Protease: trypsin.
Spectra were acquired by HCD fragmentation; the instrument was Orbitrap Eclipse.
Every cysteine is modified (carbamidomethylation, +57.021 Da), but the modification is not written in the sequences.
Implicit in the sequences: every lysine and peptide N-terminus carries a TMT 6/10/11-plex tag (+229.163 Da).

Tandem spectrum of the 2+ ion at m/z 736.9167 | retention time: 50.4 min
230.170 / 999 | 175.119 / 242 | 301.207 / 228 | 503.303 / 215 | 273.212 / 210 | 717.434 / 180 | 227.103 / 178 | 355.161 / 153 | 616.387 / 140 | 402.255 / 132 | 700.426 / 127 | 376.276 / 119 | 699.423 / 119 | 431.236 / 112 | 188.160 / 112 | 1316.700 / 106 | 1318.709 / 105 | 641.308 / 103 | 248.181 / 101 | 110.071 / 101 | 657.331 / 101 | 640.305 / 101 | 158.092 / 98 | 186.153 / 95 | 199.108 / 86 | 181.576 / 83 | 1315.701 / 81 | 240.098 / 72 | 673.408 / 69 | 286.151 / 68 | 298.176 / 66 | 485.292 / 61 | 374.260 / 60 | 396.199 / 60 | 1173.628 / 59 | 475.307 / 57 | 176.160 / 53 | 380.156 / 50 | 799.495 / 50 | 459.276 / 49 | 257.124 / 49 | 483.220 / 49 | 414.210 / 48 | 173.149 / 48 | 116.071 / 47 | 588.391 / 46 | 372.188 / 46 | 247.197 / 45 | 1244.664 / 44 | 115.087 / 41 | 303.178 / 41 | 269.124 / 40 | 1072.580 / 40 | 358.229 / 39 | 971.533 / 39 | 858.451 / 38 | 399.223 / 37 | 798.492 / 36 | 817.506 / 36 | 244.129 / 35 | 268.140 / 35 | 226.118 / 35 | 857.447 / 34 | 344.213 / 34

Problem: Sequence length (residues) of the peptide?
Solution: Residue count: 11.

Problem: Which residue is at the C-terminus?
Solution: Arginine [R].

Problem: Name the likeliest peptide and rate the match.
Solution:
#1 ATTLTVPEQQR, probability 0.99

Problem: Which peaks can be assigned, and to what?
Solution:
y1-NH3: 158.092
y1: 175.119
intact tag: 230.170
a1: 273.212
y2-NH3: 286.151
int. TVP: 298.176
b1: 301.207
y2: 303.178
int. PEQ: 355.161
a2: 374.260
b2: 402.255
y3-NH3: 414.210
y3: 431.236
a3: 475.307
int. PEQQ: 483.220
b3-H2O: 485.292
b3: 503.303
a4: 588.391
b4: 616.387
y5-NH3: 640.305
y5: 657.331
b5-H2O: 699.423
b5: 717.434
b6-H2O: 798.492
y7: 857.447
y7 13C: 858.451

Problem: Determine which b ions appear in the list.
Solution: b1, b2, b3, b4 and b5.

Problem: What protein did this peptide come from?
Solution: Regulating synaptic membrane exocytosis protein 1 (Rims1, Q99NE5), residues 770 to 780.

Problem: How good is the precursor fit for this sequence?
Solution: The expected m/z is 736.9171, making the error -0.6 ppm.